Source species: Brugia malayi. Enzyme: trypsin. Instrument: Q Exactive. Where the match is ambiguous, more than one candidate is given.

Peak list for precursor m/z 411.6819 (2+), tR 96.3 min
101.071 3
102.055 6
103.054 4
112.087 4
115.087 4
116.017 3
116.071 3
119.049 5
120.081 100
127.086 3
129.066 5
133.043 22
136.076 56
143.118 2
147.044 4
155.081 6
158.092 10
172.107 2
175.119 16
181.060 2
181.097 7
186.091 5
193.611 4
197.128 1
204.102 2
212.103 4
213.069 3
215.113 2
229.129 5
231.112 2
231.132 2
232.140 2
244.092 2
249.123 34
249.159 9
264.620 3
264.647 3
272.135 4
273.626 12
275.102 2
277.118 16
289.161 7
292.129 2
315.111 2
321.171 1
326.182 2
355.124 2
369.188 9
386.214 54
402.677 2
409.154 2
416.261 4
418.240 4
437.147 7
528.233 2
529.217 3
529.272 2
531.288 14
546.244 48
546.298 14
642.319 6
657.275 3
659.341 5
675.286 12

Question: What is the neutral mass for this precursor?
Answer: The expression (m/z − 1.00728) × 2 evaluates to 821.349 Da.

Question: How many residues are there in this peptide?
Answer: 7 residues in total.

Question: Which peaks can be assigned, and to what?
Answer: 175.119 = y1 +R | 232.140 = y2 +G | 289.161 = y3 +G | 386.214 = y4 +P | 193.611 = y4(2+) | 546.244 = y5 +C(+57.02) | 273.626 = y5(2+) | 675.286 = y6 +E | 277.118 = b2 +FE | 437.147 = b3 +C(+57.02) | 158.092 = y1-NH3 | 215.113 = y2-NH3 | 272.135 = y3-NH3 | 369.188 = y4-NH3 | 529.217 = y5-NH3 | 657.275 = y6-H2O | 249.123 = a2 | 409.154 = a3 | 402.677 = precursor-H2O(2+) | 127.086 = int. PG-CO | 155.081 = int. PG | 212.103 = int. PGG | 315.111 = int. C(+57.02)PG | 102.055 = Imm-E | 112.087 = Imm-R-NH3 | 120.081 = Imm-F | 133.043 = Imm-C(cam)

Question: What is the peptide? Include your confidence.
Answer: FEC(+57.02)PGGR
Confidence: 0.99
Other possibilities: none